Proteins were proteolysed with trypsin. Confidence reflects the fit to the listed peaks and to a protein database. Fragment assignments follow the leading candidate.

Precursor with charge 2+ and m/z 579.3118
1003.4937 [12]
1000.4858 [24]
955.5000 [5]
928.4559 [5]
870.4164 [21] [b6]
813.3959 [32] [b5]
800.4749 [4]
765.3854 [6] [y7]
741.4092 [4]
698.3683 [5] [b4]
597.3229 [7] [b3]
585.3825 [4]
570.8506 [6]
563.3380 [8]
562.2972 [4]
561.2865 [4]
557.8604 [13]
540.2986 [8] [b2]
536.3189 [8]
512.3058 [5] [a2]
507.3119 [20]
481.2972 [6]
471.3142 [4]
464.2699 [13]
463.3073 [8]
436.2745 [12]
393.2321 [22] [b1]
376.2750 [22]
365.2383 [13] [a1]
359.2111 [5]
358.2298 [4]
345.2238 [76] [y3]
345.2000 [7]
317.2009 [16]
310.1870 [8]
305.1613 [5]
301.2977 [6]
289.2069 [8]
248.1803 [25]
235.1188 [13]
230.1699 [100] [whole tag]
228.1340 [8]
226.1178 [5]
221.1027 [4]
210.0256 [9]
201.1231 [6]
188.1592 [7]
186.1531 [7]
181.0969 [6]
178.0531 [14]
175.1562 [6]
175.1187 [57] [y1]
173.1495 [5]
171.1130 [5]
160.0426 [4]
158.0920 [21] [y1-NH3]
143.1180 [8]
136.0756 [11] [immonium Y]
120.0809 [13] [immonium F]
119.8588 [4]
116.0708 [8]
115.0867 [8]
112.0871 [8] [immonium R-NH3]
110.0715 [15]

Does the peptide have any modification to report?
Modified: yes (a TMT 6/10/11-plex tag on the N-terminus).

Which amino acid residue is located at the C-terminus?
It is arginine (R).

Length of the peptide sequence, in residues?
8 residues long.

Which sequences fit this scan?
(tmt)-YFGTDGIR
ID confidence: 99%
Next best: none close